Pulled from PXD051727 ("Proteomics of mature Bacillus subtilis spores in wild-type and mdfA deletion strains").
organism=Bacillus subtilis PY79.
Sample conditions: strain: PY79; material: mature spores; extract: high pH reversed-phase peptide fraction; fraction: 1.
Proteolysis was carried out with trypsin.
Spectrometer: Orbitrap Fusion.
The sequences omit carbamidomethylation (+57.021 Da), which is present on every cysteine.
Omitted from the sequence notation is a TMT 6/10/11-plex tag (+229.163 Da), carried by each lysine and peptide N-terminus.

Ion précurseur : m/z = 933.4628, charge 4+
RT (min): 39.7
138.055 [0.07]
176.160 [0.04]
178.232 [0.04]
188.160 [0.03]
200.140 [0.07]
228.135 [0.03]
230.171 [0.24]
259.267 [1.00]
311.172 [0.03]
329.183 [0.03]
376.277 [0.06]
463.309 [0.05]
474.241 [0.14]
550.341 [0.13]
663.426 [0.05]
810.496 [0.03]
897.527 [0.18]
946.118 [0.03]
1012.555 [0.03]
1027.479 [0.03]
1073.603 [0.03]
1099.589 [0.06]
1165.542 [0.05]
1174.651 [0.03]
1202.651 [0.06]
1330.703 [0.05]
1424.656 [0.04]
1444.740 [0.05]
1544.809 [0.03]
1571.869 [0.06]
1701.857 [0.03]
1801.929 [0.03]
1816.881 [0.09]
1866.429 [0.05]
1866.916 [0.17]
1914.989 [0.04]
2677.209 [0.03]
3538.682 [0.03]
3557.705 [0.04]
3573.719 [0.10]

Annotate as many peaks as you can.
376.28 y1 +K
463.31 y2 +S
550.34 y3 +S
663.43 y4 +I
810.50 y5 +F
897.53 y6 +S
1012.56 y7 +N(deam)
1099.59 y8 +S
1571.87 y10 +KD
1914.99 y13 +NND
474.24 b2 +ED
1073.60 b5 +QKN
1202.65 b6 +E
1330.70 b7 +Q
1444.74 b8 +N
1701.86 b10 +QE
1816.88 b11 +D
1174.65 a6
230.17 cleaved tag

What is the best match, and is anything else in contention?
EDQKNEQNQEDNNDKDSN(deam)SFISSK
Certainty: firm, 99%
Alternative assignments: -

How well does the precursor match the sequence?
Compared with the calculated m/z (933.4667), the error amounts to -4.2 ppm.

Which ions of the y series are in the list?
y1, y2, y3, y4, y5, y6, y7, y8, y10 and y13.